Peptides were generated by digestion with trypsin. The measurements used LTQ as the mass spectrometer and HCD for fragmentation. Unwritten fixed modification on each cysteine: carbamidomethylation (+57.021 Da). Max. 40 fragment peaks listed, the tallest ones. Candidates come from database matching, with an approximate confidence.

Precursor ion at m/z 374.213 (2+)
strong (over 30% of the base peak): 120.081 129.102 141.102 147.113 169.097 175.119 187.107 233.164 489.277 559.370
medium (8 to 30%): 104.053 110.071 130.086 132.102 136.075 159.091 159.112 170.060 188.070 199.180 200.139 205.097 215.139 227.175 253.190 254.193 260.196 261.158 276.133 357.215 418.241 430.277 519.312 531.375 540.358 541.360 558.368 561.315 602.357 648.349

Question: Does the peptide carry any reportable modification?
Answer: No modifications to list.

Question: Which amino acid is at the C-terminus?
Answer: Arginine, i.e. R.

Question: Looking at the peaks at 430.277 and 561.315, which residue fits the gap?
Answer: Gap of 131.038 observed, consistent with residue mass 131.040 for methionine (M).

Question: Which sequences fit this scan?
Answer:
1. VSMAIAR (prob. 95%)

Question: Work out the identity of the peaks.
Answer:
175.119  y_1
430.277  y_4
561.315  y_5
648.349  y_6
187.107  b_2
169.097  b_2-H2O
159.112  a_2
104.053  Imm-M

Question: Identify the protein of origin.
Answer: Fe2OG dioxygenase domain-containing protein (At1g35190, A0A654EG28), residues 149 to 155 (not unique: other genes encoding it, 3).